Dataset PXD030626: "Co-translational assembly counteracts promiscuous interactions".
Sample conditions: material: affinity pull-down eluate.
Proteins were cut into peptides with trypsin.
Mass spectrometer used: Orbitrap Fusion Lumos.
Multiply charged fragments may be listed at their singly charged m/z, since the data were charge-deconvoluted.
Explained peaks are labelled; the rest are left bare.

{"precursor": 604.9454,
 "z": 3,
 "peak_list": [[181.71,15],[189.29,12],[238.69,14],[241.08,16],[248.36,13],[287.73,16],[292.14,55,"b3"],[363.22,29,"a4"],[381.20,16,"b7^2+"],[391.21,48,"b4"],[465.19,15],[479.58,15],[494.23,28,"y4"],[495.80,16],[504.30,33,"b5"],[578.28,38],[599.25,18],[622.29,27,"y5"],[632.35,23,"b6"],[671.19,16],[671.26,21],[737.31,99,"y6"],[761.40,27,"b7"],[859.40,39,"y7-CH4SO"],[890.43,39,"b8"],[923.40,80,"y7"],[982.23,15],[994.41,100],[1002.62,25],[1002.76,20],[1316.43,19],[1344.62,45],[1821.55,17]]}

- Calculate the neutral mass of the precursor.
  1811.814 Da, i.e. (m/z − 1.00728) × 3.

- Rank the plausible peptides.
  PGHVLQEEWDQAM(+15.99)EK (high)

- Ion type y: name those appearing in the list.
  y4, y5, y6 and y7.

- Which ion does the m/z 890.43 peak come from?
  The ion b8 accounts for m/z 890.43: the first 8 residues (PGHVLQEE), charge 1+.